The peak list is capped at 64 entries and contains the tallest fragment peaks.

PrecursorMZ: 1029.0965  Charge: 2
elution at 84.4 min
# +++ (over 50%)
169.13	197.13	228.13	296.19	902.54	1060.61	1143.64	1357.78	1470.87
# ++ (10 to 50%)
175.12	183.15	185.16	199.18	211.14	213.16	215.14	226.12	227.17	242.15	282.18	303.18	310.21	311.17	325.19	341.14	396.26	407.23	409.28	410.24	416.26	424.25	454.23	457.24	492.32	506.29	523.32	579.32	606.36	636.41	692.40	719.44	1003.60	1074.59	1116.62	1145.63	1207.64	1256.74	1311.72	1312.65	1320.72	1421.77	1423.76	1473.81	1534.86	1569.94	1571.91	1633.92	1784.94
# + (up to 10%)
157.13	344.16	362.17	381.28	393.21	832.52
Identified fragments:
- int(PV-CO), 169.13
- y1+, 175.12
- int(PL-CO), 183.15
- int(VL-CO), 185.16
- int(PV), 197.13
- int(LI-CO), 199.18
- int(PL), 211.14
- int(VL), 213.16
- int(LT), 215.14
- int(LI), 227.17
- b2+, 228.13
- int(LGA), 242.15
- int(PVV), 296.19
- y3+, 303.18
- int(NPV), 311.17
- b3+, 325.19
- int(TLM(+15.99)-H2O), 344.16
- int(TLM(+15.99)), 362.17
- a4+, 396.26
- b4-NH3+, 407.23
- int(PVVL), 409.28
- int(NPVV), 410.24
- y4+, 416.26
- b4+, 424.25
- b5-NH3+, 506.29
- b5+, 523.32
- y5+, 579.32
- b6+, 636.41
- y6+, 692.40
- b7-H2O+, 719.44
- b8-H2O+, 832.52
- y8+, 902.54
- y9+, 1003.60
- y10+, 1060.61
- y11-CH4SO+, 1143.64
- y11+, 1207.64
- y12-CH4SO+, 1256.74
- y12+, 1320.72
- y13-CH4SO+, 1357.78
- y13+, 1421.77
- y14-CH4SO+, 1470.87
- y14+, 1534.86
- y15-CH4SO+, 1569.94
- y15+, 1633.92
Match: INPVVLTLM(+15.99)GTPLIYLGAR
Match probability: 99%
Modifications: oxidation on M9
Calculated monoisotopic mass: 2056.1755 Da
Precursor mass error: +1.4 ppm
Share of listed intensity explained: 84%
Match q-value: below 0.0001
Protein: Uncharacterized protein (PTTT1_LOCUS765, A0A8J9WZ54)
Residues: 127-145
Observed mass: 2056.178 Da

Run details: Species of origin: Phaeodactylum tricornutum. Recorded for this sample: material: cells. Digested with trypsin. MS/MS acquired on Q Exactive Plus.